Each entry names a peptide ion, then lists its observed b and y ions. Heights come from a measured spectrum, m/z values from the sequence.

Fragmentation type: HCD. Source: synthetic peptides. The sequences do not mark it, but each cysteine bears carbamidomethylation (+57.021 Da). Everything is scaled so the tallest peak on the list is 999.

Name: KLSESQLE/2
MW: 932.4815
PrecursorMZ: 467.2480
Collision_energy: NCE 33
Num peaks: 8
148.060 999 y1
242.186 70 b2
261.145 390 y2
329.218 50 b3
458.261 170 b4
545.293 150 b5
673.352 709 b6
786.436 160 b7

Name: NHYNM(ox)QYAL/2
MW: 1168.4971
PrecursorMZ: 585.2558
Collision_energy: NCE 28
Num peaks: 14
132.102 270 y1
203.139 400 y2
252.109 100 b2
338.629 400 b5 2+
366.202 50 y3
402.658 519 b6 2+
415.172 80 b3
484.190 310 b7 2+
519.709 20 b8 2+
529.215 160 b4
676.251 250 b5
804.309 999 b6
967.373 480 b7
1038.410 220 b8

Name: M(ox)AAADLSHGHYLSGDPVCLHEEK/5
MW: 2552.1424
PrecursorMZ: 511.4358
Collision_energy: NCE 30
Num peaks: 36
147.113 90 y1
219.080 110 b2
276.155 130 y2
290.117 50 b3
328.174 20 y5 2+
337.836 110 y8 3+
376.178 10 y9 3+
390.838 10 b11 3+
405.198 80 y3
408.189 100 y6 2+
424.196 20 y11 3+
435.692 50 b9 2+
457.724 60 y7 2+
476.181 20 b5
504.222 140 b10 2+
506.250 999 y8 2+
514.893 90 b15 3+
542.257 230 y4
563.763 100 y9 2+
585.753 70 b11 2+
592.274 110 y10 2+
626.625 20 y16 3+
635.790 320 y11 2+
655.341 160 y5
655.635 50 y17 3+
685.812 20 b13 2+
692.332 20 y12 2+
731.672 20 y19 3+
755.352 20 y20 3+
771.836 90 b15 2+
815.372 470 y6
870.377 20 b9
914.440 100 y7
1011.493 220 y8
1183.541 30 y10
1270.573 20 y11

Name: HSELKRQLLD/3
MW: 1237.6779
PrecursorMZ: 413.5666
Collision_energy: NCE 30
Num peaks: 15
134.045 390 y1
225.098 260 b2
247.129 150 y2
298.164 20 b5 2+
354.141 300 b3
376.214 80 b6 2+
440.243 220 b7 2+
443.279 100 y7 2+
467.225 60 b4
488.271 220 y4
496.785 999 b8 2+
551.317 210 y9 2+
553.327 290 b9 2+
644.373 90 y5
772.468 20 y6